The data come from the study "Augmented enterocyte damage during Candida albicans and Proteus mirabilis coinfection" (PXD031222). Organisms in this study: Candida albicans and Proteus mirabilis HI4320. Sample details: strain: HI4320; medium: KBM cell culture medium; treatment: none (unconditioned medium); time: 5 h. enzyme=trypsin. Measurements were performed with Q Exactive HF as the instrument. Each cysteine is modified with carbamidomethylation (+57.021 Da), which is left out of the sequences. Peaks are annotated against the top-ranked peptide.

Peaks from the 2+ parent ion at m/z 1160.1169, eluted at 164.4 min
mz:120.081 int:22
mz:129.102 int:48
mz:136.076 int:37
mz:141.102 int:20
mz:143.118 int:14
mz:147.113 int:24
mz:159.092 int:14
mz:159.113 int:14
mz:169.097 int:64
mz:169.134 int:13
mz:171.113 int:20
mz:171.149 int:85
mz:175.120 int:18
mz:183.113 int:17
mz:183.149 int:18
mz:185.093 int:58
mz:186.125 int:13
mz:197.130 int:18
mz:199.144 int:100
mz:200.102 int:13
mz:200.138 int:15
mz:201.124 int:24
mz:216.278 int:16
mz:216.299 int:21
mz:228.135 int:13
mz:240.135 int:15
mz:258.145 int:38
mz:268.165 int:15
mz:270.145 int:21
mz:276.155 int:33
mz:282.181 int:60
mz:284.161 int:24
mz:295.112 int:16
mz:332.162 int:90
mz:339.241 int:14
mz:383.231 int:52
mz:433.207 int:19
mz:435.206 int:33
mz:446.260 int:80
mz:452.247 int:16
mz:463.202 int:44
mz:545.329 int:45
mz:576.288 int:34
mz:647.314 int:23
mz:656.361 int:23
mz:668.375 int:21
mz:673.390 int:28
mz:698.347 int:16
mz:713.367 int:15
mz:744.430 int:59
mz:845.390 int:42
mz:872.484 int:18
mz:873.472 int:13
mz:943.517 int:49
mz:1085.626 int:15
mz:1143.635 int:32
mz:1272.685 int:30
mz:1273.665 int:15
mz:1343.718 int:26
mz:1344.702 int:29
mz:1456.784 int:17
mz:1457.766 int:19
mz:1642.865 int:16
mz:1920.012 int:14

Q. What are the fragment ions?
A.
- y1 +K, 147.113
- y2 +E, 276.155
- y4 +GI, 446.260
- y5 +V, 545.329
- y6 +Q, 673.390
- y7 +A, 744.430
- y8 +Q, 872.484
- y9 +A, 943.517
- y11 +SI, 1143.635
- y12 +E, 1272.685
- y13 +A, 1343.718
- y14 +L, 1456.784
- b2 +VV, 199.144
- y1-18, 129.102
- y2-18, 258.145
- y6-17, 656.361
- b3-18, 282.181
- b4-18, 383.231
- a2, 171.149
- int(PA-28), 141.102
- int(GI-28), 143.118
- int(PA), 169.097
- int(GI), 171.113
- int(VT-18), 183.113
- int(AQ), 200.102
- int(QV-28), 200.138
- int(VT), 201.124
- int(QV), 228.135
- int(TPA), 270.145
- int(YM), 295.112
- int(PAY), 332.162
- int(TPAY), 433.207
- int(PAYM), 463.202
- int(PAYML), 576.288
- Imm-Y, 136.076

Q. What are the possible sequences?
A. VVTTPAYMLAESIAQAQVGIEK - 0.99

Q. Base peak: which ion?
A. At m/z 199.144: b2, corresponding to the first 2 residues (VV), charge 1+.

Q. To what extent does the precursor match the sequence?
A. The computed m/z is 1160.1169; the error is therefore 0.0 ppm.

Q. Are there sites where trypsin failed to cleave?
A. None were missed.